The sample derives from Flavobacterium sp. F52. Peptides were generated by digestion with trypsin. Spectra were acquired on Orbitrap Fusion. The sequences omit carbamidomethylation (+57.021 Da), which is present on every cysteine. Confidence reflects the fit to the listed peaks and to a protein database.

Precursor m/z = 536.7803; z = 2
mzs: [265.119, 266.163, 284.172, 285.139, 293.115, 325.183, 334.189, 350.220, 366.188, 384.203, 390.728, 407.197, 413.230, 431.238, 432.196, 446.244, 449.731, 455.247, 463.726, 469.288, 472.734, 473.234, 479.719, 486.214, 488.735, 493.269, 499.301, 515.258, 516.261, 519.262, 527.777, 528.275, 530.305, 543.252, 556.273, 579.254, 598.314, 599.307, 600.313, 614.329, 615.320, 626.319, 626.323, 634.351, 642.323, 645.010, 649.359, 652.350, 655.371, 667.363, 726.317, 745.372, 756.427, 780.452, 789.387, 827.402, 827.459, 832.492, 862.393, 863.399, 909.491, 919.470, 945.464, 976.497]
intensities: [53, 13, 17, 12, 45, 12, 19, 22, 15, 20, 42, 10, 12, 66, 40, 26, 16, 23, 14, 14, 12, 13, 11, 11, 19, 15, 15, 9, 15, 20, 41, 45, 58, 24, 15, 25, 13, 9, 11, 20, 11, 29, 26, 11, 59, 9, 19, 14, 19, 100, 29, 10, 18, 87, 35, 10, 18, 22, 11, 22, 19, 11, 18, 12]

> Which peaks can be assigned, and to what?
y2 (284.172), y3 (431.238), y4 (530.305), y5 (667.363), y5++ (334.189), y6 (780.452), y6++ (390.728), y7 (909.491), y7++ (455.247), b2 (293.115), b4 (543.252), b5 (642.323), b6 (789.387), b7++ (463.726), y2-H2O (266.163), y3-H2O (413.230), y7-H2O++ (446.244), a2 (265.119), a4 (515.258), a5 (614.329), p-H2O++ (527.777), p-NH3++ (528.275), int(LHV) (350.220), int(HVF) (384.203)

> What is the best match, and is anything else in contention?
YELHVFHK, probability 0.99

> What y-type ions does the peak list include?
y2, y3, y4, y5, y6 and y7.